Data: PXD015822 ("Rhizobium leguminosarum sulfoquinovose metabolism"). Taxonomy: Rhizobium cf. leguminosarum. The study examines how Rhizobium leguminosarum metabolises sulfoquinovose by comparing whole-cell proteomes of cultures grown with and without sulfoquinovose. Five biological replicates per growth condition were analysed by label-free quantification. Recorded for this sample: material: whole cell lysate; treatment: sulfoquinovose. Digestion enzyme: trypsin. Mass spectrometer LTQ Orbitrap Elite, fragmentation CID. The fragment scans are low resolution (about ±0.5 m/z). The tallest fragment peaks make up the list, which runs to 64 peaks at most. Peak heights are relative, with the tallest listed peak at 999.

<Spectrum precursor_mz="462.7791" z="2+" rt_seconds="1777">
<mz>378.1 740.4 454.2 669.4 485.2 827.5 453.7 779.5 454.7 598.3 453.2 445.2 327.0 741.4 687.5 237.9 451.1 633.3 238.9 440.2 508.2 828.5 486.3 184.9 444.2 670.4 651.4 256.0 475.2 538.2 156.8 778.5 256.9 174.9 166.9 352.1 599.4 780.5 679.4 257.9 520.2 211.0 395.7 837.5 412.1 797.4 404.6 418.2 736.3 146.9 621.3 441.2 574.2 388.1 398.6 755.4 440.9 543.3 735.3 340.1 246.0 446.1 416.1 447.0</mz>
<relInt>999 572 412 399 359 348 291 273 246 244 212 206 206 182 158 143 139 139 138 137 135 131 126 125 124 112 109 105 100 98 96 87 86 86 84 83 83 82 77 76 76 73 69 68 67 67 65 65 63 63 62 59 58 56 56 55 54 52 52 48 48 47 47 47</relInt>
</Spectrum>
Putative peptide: PSAALPAAVK [almost certain, 99%]
Modified residues: none
Monoisotopic mass: 923.5440 Da
Error: -0.4 ppm
Backbone bonds with an ion: 8 of 9
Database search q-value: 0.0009
Order not shown by the fragments: none
Annotation: 146.9 (y1); 184.9 (b2); 246.0 (y2); 256.0 (b3); 327.0 (b4); 388.1 (y4); 440.2 (b5); 454.2 (precursor-H2O++); 485.2 (y5); 486.3 (y5 iso1); 598.3 (y6); 599.4 (y6 iso1); 651.4 (a8 or y7-H2O); 669.4 (y7); 670.4 (y7 iso1); 679.4 (b8); 740.4 (y8); 741.4 (y8 iso1); 778.5 (b9); 827.5 (y9); 828.5 (y9 iso1)